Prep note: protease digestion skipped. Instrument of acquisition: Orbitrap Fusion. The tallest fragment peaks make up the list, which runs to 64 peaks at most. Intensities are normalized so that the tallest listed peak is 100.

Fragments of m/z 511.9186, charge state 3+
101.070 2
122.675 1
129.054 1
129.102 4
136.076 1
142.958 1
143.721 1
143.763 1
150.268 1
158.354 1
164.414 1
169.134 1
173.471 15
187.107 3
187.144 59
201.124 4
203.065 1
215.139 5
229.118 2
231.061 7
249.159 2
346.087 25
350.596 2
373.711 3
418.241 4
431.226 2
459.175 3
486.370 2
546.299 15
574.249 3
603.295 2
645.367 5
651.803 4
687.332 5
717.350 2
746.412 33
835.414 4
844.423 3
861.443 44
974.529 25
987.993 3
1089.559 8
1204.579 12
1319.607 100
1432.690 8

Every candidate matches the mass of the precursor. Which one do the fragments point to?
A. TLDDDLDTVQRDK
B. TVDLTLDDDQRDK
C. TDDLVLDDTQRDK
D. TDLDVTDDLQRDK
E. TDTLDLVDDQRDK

It's A: TLDDDLDTVQRDK. The matched b and y ions number 13 for A, 4 for B, 4 for C, 5 for D and 3 for E.

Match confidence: confident
Fragment ions:
1319.61  y(11)
187.14  a(2)
861.44  y(7)
746.41  y(6)
974.53  y(8)
346.09  internal DDD
546.30  y(4)
1204.58  y(10)
1432.69  y(12)
1089.56  y(9)
231.06  internal DD
215.14  b(2)
645.37  y(5)
201.12  internal TV
129.10  y(1)-H2O
418.24  y(3)
844.42  y(7)-NH3
373.71  y(6)²⁺
459.18  internal LDDD
431.23  y(7)²⁺
101.07  imm. Q
229.12  internal LD
203.07  internal DD-CO